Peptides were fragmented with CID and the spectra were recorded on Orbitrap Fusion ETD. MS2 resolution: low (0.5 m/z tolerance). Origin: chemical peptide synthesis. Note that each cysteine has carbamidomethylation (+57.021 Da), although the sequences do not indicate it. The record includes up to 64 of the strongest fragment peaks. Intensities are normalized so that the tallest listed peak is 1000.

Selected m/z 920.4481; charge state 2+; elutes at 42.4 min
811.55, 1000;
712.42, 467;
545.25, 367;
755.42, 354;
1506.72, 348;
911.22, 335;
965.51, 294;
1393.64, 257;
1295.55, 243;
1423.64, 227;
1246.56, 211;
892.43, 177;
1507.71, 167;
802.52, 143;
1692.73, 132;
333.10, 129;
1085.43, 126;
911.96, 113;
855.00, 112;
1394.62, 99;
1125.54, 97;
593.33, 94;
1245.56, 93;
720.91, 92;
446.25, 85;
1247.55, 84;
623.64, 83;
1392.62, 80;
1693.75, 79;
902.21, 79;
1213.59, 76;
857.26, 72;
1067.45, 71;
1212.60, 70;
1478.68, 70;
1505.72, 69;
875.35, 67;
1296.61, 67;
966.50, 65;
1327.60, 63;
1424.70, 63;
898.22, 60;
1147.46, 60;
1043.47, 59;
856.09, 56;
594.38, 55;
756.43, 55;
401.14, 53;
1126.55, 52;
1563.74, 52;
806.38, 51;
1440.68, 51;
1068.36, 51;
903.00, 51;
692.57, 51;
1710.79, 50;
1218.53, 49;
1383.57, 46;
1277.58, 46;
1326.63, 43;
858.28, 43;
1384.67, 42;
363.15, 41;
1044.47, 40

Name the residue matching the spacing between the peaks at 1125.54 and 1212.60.
The gap amounts to 87.06; the matching residue is serine (S) at residue mass 87.03.

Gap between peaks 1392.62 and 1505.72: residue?
The spacing of 113.10 matches leucine or isoleucine (L/I), whose residue mass is 113.08.

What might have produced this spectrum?
MSPTPNSCPLPLPLCR
ID confidence: almost certain, 99%

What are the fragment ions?
545.25 [y4]; 712.42 [y12(2+)]; 755.42 [y6]; 756.43 [y6 isotope]; 802.52 [y14-H2O(2+)]; 811.55 [y14(2+)]; 855.00 [y15(2+)]; 857.26 [b8-H2O]; 875.35 [b8]; 911.22 [precursor-H2O(2+)]; 965.51 [y8]; 966.50 [y8 isotope]; 1067.45 [b10-H2O]; 1085.43 [b10]; 1125.54 [y9]; 1126.55 [y9 isotope]; 1212.60 [y10]; 1277.58 [b12-H2O]; 1295.55 [b12]; 1296.61 [b12 isotope]; 1326.63 [y11]; 1392.62 [b13]; 1423.64 [y12]; 1424.70 [y12 isotope]; 1505.72 [b14]; 1506.72 [y13-H2O]

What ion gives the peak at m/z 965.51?
The signal at m/z 965.51 corresponds to y8, namely the last 8 residues (PLPLPLCR), charge 1+.

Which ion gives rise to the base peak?
The identity of the m/z 811.55 peak is y14(2+): the last 14 residues (PTPNSCPLPLPLCR), charge 2+.

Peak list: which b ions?
b8, b10, b12, b13 and b14.